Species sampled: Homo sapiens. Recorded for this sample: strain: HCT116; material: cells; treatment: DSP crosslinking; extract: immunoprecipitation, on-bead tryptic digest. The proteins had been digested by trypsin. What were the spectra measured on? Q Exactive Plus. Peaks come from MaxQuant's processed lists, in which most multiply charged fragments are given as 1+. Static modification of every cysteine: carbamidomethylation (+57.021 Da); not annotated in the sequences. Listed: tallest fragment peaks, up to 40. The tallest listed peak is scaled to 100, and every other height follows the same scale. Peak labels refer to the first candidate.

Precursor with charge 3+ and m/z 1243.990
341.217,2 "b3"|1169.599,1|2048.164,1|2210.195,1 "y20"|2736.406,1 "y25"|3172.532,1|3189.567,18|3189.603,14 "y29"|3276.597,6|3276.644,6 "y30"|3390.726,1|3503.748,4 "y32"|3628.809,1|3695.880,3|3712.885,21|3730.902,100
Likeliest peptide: LLNLSPNNQNSTSHYNAGTWGIVQGQLRPLLAPR, 60%